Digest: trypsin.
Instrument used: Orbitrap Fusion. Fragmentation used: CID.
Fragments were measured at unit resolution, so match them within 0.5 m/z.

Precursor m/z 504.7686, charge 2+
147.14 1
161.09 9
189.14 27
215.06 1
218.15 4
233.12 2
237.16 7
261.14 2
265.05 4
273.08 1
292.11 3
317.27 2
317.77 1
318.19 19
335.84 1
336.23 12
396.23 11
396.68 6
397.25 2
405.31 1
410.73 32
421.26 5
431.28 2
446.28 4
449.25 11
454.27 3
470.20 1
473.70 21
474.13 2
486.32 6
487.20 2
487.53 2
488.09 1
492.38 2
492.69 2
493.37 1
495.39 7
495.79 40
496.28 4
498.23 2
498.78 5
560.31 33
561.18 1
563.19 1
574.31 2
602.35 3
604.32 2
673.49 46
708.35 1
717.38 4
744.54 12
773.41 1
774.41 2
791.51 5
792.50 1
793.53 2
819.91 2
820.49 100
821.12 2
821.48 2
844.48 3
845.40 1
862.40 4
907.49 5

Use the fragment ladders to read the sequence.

With a charge of 2+, the precursor at m/z 504.7686 amounts to 1007.523 Da as a neutral molecule.

The y series is read from the C-terminus and starts from water plus a proton (19.018):
y2 218.15: +199.13 = a gap (could be A + K/Q, in either order)
y3 317.27: +99.12 = V
y4 446.28: +129.01 = E
y5 560.31: +114.03 = N
y6 673.49: +113.18 = L/I
y7 820.49: +147.00 = F
y8 907.49: +87.00 = S
Step from the last y ion to MH+: 101.04 = T

Starting from a proton (1.007), the b series reads from the N-terminus:
b2 189.14: +188.13 = a gap (could be G + M, or S + T, in either order)
b3 336.23: +147.09 = F
b4 449.25: +113.02 = L/I
b? 791.51: +342.26 = a gap (could be R + W, in either order)
b? 862.40: +70.89 = A
From the final b ion to the whole peptide (MH+ minus water): 128.12 = K/Q

The peptide that matches is TSFINEVAK, with a calculated mass of 1007.529 Da. Telling L from I or K from Q takes more than these masses.

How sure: 99%
Fragment ions: 161.09 [a2], 189.14 [b2], 218.15 [y2], 317.27 [y3], 318.19 [b3-H2O], 336.23 [b3], 410.73 [y7++], 421.26 [a4], 446.28 [y4], 449.25 [b4], 454.27 [y8++], 495.79 [parent-H2O++], 560.31 [y5], 561.18 [y5 isotope], 673.49 [y6], 774.41 [b7-NH3], 791.51 [b7], 792.50 [b7 isotope], 820.49 [y7], 844.48 [b8-H2O], 862.40 [b8], 907.49 [y8]